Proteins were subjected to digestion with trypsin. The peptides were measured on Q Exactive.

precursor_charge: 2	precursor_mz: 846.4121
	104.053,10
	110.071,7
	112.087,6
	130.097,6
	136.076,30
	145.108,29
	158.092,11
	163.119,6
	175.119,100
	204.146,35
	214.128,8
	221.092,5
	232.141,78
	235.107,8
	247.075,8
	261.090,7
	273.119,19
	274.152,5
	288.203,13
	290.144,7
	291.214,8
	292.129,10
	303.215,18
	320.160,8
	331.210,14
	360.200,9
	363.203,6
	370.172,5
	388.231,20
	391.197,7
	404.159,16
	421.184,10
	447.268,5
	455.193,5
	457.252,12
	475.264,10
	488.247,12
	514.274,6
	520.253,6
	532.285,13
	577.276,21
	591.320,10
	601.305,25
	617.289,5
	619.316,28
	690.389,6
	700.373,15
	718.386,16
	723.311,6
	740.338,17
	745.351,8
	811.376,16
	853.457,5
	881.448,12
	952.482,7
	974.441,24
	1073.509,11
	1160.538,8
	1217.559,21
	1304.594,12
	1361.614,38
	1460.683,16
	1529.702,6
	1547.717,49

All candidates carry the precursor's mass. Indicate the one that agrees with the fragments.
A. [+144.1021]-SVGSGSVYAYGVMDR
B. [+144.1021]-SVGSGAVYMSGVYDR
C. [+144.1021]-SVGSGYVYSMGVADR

It is A, [+144.1021]-SVGSGSVYAYGVMDR.

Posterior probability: 0.99
Peak assignments:
| m/z | ion |
|---|---|
| 175.119 | y(1) |
| 232.141 | b(1) |
| 1361.614 | y(13) |
| 204.146 | a(1) |
| 136.076 | immonium Y |
| 145.108 | cleaved tag |
| 619.316 | b(6) |
| 601.305 | b(6)-H2O |
| 974.441 | y(8) |
| 577.276 | y(5) |
| 1217.559 | y(11) |
| 388.231 | b(3) |
| 273.119 | y(2)-NH3 |
| 303.215 | a(2) |
| 740.338 | y(6) |
| 718.386 | b(7) |
| 811.376 | y(7) |
| 404.159 | y(3)-NH3 |
| 1460.683 | y(14) |
| 700.373 | b(7)-H2O |
| 331.210 | b(2) |
| 532.285 | b(5) |
| 457.252 | b(4)-H2O |
| 881.448 | b(8) |
| 1304.594 | y(12) |
| 158.092 | y(1)-NH3 |
| 1073.509 | y(9) |
| 292.129 | int AYG |
| 475.264 | b(4) |
| 591.320 | a(6) |
| 104.053 | immonium M |
| 421.184 | y(3) |
| 320.160 | int YGV |
| 235.107 | int YA |
| 1160.538 | y(10) |
| 247.075 | int MD |
| 391.197 | int AYGV |
| 290.144 | y(2) |
| 952.482 | b(9) |
| 723.311 | y(6)-NH3 |
| 514.274 | b(5)-H2O |
| 112.087 | immonium R-NH3 |
| 690.389 | a(7) |
| 520.253 | y(4) |
| 221.092 | int YG |
| 447.268 | a(4) |
| 853.457 | a(8) |
| 455.193 | int YAYG |